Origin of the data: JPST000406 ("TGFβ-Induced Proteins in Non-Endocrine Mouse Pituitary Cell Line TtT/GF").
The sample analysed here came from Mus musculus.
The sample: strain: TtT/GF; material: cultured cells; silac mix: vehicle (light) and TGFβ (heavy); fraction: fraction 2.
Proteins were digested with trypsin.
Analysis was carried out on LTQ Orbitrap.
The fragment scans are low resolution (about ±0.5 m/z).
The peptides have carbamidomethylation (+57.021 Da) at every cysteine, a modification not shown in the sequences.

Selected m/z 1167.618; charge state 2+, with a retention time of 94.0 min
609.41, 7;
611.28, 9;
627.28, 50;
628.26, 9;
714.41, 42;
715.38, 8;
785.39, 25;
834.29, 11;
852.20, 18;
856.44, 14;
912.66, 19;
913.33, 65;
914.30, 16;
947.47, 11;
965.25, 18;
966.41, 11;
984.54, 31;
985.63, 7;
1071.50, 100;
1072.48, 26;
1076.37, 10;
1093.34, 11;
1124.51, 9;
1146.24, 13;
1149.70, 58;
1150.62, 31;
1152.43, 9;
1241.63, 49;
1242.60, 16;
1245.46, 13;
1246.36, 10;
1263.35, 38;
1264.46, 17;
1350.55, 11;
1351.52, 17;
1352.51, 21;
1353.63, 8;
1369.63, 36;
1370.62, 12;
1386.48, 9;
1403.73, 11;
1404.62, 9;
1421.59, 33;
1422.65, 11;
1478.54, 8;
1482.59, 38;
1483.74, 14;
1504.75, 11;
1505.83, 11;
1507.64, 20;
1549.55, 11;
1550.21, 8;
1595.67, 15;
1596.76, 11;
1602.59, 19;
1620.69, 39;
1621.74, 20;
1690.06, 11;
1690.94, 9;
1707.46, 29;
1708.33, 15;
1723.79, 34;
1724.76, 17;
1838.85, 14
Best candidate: GPLLDDGALLQAVSAGAASPEFTK[+6.0201] (0.99)
Modifications: a heavy SILAC label on K24; Molecular formula: C97[13C]6H166N26O35; Monoisotopic mass: 2333.2210 Da; Share of listed intensity explained: 80%; Bond coverage: 13 of 23; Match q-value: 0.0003; Measured neutral mass: 2333.221 Da; Order not shown by the fragments: G1-D5, G7-A8, A12-V13, P20-K24
Marked peaks:
mz,ion
1071.50,y11
913.33,y9
627.28,y5
1241.63,y13
714.41,y6
1620.69,b18
1263.35,b13
1482.59,y15
1369.63,y14
1723.79,y18
1421.59,b15
984.54,y10
1072.48,y11 isotope
785.39,y7
1352.51,y14-17
1621.74,b18 isotope
1602.59,b18-18
965.25,b10
852.20,b9
1351.52,y14-18
1264.46,b13 isotope
1724.76,y18 isotope
914.30,y9 isotope
1242.60,y13 isotope
1595.67,y16
1483.74,y15 isotope
856.44,y8
1838.85,y19
1245.46,b13-18
1370.62,y14 isotope
834.29,b9-18
1596.76,y16 isotope
966.41,b10 isotope
947.47,b10-18
1549.55,b17
1403.73,b15-18
1093.34,b11
1422.65,b15 isotope
1350.55,b14
1246.36,b13-18 isotope
1076.37,b11-17
1152.43,y12-18
628.26,y5 isotope
611.28,b6
1353.63,y14-17 isotope
715.38,y6 isotope
1478.54,b16
609.41,y5-18
985.63,y10 isotope